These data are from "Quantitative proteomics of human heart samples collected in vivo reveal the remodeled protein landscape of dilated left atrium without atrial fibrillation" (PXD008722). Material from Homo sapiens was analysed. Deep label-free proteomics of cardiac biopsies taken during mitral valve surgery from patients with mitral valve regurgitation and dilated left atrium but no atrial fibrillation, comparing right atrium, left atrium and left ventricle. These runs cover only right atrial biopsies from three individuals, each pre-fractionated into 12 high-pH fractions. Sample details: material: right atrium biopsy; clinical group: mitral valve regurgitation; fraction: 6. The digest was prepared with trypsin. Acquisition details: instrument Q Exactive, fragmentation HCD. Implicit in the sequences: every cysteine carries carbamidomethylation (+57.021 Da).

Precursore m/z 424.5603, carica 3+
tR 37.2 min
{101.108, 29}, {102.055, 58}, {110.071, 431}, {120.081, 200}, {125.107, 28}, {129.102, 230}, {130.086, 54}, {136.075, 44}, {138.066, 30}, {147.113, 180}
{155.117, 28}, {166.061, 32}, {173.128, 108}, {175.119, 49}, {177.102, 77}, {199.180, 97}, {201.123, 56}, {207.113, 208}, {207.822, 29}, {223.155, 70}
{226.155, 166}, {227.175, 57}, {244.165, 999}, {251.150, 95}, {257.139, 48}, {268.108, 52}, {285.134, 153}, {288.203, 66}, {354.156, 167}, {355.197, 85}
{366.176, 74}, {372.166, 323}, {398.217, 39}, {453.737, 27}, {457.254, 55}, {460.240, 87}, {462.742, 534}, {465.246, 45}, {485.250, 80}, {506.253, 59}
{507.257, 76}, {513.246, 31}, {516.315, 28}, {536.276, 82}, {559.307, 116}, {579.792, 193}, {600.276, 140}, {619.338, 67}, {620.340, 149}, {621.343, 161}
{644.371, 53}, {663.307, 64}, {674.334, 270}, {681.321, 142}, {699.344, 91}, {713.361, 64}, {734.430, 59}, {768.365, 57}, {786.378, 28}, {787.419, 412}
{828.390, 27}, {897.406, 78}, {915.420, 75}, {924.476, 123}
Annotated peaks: imm(K) (101.108), imm(E) (102.055), imm(H) (110.071), imm(F) (120.081), y1-H2O (129.102), y1-NH3 (130.086), y1 (147.113), a2 (173.128), b2 (201.123), HL-CO internal (223.155), y2-H2O (226.155), y2 (244.165), HL internal (251.150), FH-CO internal (257.139), FH internal (285.134), SFH-H2O internal (354.156), y3-H2O (355.197), HLD internal (366.176), SFH internal (372.166), FHL internal (398.217), y8-H2O^2 (453.737), a4 (457.254), y4 (460.240), y8^2 (462.742), HLDV internal (465.246), b4 (485.250), FHLD internal (513.246), y9^2 (536.276), y5 (559.307), y10^2 (579.792), y6 (674.334), b6 (713.361), y7 (787.419), y8 (924.476)
Ranking:
1) LSFHLDVSEPK [99%]
Modifications: none; Elemental formula: C58H90N14O18; Bonds covered: 9 of 10; Source protein: Obscurin (OBSCN, Q5VST9); Position in protein: 1337-1347; Precursor neutral mass: 1270.659 Da; Stretches of unproven order: S8-E9